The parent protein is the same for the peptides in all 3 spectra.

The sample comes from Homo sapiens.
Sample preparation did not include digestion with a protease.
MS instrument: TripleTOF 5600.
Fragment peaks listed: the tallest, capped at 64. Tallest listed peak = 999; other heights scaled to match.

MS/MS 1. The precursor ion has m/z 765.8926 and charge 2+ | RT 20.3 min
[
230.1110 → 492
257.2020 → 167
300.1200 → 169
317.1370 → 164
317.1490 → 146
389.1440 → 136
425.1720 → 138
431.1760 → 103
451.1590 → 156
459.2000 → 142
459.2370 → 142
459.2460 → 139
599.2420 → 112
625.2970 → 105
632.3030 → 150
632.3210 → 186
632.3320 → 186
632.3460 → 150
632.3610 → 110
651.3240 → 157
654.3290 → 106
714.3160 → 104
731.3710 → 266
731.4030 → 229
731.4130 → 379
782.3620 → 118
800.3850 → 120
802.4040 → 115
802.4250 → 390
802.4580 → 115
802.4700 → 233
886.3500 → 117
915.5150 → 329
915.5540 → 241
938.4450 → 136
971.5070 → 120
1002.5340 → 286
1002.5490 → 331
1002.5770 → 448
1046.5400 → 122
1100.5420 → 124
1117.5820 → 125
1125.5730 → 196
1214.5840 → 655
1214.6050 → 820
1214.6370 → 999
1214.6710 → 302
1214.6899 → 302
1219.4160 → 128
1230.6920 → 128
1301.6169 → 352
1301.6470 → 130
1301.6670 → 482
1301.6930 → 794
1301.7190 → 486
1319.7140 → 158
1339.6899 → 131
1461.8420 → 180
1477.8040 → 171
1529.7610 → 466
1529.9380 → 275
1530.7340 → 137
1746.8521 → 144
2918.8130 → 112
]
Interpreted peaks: 1214.6370 (y12); 230.1110 (b2); 1301.6670 (y13); 1002.5490 (y10); 915.5150 (y9); 731.4030 (y7); 632.3320 (y6); 300.1200 (b3-NH3); 317.1490 (b3); 1117.5820 (y11); 1100.5420 (y11-NH3); 800.3850 (b8); 782.3620 (b8-H2O); 599.2420 (b6-NH3)
Shortlist: {"TQSPDSLAVSLGERA": 0.99}

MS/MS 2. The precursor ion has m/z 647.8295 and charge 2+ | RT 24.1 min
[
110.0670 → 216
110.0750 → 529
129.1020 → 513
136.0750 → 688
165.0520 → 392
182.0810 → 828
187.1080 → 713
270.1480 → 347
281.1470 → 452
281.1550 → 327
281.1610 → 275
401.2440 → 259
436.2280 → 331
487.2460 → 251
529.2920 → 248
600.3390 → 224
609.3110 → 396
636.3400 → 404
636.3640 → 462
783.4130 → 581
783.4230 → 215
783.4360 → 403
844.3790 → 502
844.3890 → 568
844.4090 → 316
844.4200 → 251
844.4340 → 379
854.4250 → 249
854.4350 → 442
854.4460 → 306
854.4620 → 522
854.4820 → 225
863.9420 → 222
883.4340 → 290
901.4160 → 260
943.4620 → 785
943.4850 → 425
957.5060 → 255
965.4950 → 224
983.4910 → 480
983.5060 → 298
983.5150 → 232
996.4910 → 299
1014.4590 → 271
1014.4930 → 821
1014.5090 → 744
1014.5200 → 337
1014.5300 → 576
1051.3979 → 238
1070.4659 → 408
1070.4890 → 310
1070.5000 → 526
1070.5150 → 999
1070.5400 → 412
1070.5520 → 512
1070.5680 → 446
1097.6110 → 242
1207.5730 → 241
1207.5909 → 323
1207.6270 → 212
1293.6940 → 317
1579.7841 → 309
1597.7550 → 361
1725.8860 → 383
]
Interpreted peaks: 182.0810 (y1); 943.4620 (b9); 1014.5090 (b10); 136.0750 (imm Y); 281.1470 (y2); 270.1480 (b3-H2O); 844.4090 (b8); 996.4910 (b10-H2O); 401.2440 (b4); 529.2920 (b5); 600.3390 (b6)
Shortlist: {"ISSLQAEDVAVY": 0.99}
Further peaks fit a co-eluting peptide: DVKNLYHSEAFSINFR/3 at m/z 647.33, with 436.2280 (y3); 783.4130 (y6); 854.4460 (y7); 983.4910 (y8); 1207.5909 (y10)

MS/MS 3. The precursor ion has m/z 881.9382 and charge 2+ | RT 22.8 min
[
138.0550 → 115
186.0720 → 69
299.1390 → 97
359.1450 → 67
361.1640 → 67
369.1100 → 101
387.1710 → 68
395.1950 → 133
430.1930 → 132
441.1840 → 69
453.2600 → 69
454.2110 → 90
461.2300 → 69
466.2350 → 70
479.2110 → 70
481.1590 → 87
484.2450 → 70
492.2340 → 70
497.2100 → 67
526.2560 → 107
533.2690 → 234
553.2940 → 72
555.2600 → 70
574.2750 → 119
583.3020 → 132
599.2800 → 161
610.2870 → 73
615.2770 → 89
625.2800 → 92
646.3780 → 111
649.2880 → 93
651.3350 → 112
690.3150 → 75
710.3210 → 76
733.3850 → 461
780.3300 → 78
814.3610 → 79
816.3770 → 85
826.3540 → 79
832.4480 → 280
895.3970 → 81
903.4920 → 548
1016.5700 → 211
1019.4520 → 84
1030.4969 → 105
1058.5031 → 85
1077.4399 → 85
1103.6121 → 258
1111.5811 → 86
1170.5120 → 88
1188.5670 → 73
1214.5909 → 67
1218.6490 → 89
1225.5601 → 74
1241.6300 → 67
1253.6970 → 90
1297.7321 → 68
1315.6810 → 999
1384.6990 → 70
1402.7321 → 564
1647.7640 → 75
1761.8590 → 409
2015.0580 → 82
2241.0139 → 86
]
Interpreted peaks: 1315.6810 (y13); 1402.7321 (y14); 903.4920 (y9); 733.3850 (y7); 832.4480 (y8); 1103.6121 (y11); 533.2690 (y5); 1016.5700 (y10); 1030.4969 (b10); 1218.6490 (y12); 484.2450 (internal PDSLA); 1384.6990 (y14-H2O)
Shortlist: {"MTQSPDSLAVSLGERAT": 0.99}

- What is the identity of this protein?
  Immunoglobulin kappa variable 4-1 (IGKV4-1, P06312).

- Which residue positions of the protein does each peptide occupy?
  MTQSPDSLAVSLGERAT (24-40), TQSPDSLAVSLGERA (25-39), ISSLQAEDVAVY (101-112).

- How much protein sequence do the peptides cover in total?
  Together they cover 29 out of 121 residues (24%).